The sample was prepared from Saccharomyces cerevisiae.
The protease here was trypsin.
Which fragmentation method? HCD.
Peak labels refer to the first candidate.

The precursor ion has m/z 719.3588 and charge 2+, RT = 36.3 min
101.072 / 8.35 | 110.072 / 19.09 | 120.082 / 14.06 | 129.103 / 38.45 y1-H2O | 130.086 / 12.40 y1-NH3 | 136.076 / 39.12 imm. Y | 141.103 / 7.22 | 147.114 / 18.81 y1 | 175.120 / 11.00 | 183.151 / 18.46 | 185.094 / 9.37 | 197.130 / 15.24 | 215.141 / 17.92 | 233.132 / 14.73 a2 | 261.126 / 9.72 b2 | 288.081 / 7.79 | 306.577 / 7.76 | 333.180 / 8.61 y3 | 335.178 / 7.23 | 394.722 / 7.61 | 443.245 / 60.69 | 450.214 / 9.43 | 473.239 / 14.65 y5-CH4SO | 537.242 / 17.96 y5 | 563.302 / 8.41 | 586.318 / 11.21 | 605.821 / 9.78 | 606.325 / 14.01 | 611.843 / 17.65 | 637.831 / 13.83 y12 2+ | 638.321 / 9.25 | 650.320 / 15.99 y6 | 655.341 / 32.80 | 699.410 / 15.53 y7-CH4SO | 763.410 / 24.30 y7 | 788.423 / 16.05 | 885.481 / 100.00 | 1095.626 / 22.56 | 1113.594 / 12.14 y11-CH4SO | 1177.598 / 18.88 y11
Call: YPSNNVLLGM(ox)ADK
Confidence: 99%
Other candidates: none
Formula: C62H100N16O21S | Theoretical neutral mass: 1436.6970 Da | Bonds covered: 7 of 12 | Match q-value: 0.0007 | Protein match: Ubiquinone biosynthesis monooxygenase COQ6, mitochondrial (COQ6, P53318) | Protein's organism: Saccharomyces cerevisiae | Order not shown by the fragments: S3-V6, G9-M10, A11-D12